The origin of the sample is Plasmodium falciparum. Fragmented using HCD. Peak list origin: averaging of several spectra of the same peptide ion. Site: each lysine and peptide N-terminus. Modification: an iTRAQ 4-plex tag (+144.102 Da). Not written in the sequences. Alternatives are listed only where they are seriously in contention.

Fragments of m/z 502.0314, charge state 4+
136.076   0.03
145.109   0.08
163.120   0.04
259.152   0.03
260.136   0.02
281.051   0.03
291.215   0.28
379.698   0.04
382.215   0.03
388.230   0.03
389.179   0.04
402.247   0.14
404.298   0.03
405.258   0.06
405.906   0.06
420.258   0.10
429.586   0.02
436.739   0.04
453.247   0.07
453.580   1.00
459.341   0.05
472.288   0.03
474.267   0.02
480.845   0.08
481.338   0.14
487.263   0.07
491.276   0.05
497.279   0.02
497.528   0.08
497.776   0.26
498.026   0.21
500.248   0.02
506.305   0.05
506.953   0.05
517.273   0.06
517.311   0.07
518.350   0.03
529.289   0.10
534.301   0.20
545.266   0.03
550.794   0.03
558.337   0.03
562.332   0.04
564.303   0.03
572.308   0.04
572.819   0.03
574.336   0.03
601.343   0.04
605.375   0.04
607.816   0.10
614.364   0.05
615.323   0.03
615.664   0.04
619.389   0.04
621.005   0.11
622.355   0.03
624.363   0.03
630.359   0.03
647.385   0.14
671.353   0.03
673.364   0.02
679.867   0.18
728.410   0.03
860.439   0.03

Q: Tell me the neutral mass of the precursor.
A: 2004.096 Da; that is (m/z − 1.00728) times 4.

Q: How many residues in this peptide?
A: Its length is 13 residues.

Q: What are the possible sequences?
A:
- NIDRDKNVDINEK, probability 0.99

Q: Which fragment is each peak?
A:
  145.109 tag ion
  259.152 b1
  291.215 y1
  379.698 b5^2+
  382.215 b7^3+
  388.230 int(DK)
  402.247 y2-18
  420.258 y2
  453.580 b9^3+
  487.263 b3
  491.276 b10^3+
  497.528 precursor-18^4+
  497.776 precursor-17^4+
  498.026 precursor-17^4+ M+1
  500.248 int(IDRD)
  506.953 y10^3+
  517.273 y3-17
  529.289 b11^3+
  534.301 y3
  564.303 b7-17^2+
  572.308 b12^3+
  572.819 b7^2+
  601.343 int(DKNV)
  622.355 b8^2+
  624.363 y8^2+
  630.359 y4-17
  647.385 y4
  671.353 b9-17^2+
  673.364 y9-17^2+
  679.867 b9^2+

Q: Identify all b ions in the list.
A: b1, b3, b5, b7, b8, b9, b10, b11 and b12.